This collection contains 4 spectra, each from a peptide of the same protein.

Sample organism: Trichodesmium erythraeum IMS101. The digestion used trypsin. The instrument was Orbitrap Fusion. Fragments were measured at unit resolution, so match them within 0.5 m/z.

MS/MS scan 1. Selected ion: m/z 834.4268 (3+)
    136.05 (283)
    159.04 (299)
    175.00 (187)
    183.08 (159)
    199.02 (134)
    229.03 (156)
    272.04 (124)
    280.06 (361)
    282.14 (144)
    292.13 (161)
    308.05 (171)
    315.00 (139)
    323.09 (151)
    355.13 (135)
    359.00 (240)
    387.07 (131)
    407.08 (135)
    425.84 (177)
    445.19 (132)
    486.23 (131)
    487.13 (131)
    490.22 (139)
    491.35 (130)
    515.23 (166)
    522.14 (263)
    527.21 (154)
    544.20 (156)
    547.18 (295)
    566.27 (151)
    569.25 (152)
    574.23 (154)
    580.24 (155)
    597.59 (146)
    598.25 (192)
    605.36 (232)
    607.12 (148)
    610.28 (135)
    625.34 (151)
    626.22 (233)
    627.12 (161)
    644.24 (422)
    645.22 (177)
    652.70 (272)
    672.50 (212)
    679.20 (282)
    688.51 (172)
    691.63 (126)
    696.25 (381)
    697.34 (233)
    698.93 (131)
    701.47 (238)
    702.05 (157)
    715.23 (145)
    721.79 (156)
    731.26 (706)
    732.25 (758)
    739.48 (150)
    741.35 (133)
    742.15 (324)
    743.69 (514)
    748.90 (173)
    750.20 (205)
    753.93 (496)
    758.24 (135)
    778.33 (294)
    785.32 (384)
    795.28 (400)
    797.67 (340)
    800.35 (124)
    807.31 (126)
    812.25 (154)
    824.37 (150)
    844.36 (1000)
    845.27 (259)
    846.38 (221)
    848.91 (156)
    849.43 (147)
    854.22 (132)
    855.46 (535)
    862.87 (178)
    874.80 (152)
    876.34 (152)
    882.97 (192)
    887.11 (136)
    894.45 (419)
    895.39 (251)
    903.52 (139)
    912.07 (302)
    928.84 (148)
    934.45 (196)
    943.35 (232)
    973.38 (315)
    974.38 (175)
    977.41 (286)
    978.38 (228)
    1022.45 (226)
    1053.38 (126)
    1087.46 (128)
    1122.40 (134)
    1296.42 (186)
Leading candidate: VPLSNNAVVYQDDLEISPGPAFR
Probability correct: 0.99
Matched peaks: imm(Y) 136.05; y1 175.00; a3 282.14; b3-18 292.13; y4 490.22; y5 547.18; y6-18 626.22; y6 644.24; y6 isotope 645.22; b7-17 679.20; b7 696.25; y7 731.26; b8-17 778.33; b8 795.28; y8 844.36; y8 isotope 845.27; b9-18 876.34; b9 894.45; b9 isotope 895.39; y16^2+ 903.52; y9 973.38; y9 isotope 974.38; y19^2+ 1053.38

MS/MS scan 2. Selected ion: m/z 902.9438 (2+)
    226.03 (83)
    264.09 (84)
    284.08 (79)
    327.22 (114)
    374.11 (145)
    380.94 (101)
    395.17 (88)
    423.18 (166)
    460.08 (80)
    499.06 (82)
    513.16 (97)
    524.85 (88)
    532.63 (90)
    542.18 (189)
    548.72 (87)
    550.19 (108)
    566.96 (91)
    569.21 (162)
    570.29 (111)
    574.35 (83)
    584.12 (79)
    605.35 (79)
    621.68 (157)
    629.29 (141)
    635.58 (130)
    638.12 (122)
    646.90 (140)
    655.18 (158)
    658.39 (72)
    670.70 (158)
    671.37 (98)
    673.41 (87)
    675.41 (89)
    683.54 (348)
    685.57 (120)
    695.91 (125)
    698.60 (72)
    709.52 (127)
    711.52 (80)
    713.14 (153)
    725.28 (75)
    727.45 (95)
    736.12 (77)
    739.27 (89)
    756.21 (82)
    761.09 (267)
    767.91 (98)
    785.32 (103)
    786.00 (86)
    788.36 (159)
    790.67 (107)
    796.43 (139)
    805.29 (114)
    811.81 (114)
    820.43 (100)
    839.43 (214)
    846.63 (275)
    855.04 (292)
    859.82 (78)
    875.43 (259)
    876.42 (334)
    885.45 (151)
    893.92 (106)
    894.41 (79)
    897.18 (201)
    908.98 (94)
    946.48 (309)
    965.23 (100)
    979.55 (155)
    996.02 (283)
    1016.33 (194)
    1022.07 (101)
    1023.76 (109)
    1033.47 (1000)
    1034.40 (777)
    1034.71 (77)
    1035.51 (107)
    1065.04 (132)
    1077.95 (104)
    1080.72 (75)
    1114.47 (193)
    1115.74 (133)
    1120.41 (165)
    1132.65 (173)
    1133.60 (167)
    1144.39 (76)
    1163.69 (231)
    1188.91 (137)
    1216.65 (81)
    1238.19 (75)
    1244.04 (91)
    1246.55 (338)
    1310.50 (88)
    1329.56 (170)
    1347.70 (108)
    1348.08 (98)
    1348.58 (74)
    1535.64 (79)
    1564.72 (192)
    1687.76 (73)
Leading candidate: QNTNTNVSASDVTVAGAR
Probability correct: 0.99
Matched peaks: b2-17 226.03; y4 374.11; b5-17 542.18; y12^2+ 566.96; y6 574.35; b6-18 655.18; y7 673.41; y8 788.36; y9 875.43; precursor-18^2+ 893.92; y10 946.48; y11 1033.47; y11 isotope 1034.40; b11-18 1114.47; y12 1132.65; y13 1246.55; y14 1347.70

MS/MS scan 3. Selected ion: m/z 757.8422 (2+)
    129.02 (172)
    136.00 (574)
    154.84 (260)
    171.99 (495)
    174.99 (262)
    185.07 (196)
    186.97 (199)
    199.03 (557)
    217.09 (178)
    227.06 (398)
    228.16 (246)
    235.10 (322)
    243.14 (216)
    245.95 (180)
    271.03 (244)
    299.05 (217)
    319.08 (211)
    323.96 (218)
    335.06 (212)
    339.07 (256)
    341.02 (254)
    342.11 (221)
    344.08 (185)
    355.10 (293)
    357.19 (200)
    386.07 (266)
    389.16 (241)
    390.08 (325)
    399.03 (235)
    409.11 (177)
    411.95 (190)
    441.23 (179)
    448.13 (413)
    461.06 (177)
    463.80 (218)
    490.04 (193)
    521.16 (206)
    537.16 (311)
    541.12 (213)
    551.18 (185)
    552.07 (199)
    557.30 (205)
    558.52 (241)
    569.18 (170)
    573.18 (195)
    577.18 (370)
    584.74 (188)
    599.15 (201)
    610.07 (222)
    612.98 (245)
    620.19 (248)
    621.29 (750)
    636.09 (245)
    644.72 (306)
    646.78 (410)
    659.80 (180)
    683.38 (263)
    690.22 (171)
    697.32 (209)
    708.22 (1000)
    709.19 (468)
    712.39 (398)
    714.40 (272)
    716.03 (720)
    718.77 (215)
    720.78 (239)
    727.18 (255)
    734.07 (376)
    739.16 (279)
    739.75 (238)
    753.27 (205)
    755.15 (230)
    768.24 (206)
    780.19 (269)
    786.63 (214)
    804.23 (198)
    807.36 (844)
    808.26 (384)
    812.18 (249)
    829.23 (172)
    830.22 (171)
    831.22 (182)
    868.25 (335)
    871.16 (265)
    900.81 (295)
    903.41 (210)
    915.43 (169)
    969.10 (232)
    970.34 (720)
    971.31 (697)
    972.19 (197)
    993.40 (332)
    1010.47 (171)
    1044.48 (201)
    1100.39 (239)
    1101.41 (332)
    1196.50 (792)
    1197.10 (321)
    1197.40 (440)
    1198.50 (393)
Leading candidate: GNFPEYVMEIC(cam)R
Probability correct: 0.99
Matched peaks: imm(Y) 136.00; b2 171.99; y1 174.99; b3 319.08; y2 335.06; b4-17 399.03; y3 448.13; y4 577.18; b6-18 or y5-18 690.22; y5 or b6 708.22; y6 807.36; y6 isotope 808.26; y7 970.34; y9 1196.50

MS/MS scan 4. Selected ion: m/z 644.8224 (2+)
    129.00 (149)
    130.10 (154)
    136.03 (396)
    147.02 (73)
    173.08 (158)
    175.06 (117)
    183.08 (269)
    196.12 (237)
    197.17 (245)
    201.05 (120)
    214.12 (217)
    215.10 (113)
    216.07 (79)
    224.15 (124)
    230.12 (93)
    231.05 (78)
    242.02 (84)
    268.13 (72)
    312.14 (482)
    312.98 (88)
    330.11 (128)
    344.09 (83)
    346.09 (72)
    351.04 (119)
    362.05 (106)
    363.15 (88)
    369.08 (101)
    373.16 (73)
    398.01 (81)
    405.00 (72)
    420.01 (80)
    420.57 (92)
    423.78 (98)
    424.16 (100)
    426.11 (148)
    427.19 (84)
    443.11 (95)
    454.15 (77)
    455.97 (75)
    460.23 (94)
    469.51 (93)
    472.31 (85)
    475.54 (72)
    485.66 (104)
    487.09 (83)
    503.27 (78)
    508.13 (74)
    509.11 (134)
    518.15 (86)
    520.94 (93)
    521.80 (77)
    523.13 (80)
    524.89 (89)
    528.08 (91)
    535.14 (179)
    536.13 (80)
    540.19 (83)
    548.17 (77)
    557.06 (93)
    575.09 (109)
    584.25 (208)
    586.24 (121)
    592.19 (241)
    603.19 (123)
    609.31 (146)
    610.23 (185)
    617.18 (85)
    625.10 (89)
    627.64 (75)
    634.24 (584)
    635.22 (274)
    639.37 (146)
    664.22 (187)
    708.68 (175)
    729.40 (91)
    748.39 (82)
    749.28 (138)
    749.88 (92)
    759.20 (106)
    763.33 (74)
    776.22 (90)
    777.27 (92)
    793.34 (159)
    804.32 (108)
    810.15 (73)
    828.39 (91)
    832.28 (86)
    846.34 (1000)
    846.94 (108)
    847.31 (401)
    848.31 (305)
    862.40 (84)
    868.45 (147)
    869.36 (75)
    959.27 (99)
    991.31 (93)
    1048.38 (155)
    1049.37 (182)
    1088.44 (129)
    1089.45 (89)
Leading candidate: VTELPDVGSTDR
Probability correct: 0.99
Matched peaks: a2 173.08; y1 175.06; b2-18 183.08; b2 201.05; b3-18 312.14; b3 330.11; y3-18 373.16; y8^2+ 423.78; b4 443.11; y5-17 518.15; y5 535.14; y5 isotope 536.13; b5 540.19; y6 634.24; y6 isotope 635.22; y7 749.28; b8-18 793.34; y8 846.34; y9 959.27; y10 1088.44; y10 isotope 1089.45

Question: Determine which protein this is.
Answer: Uncharacterized protein (Tery_4120, Q10X96).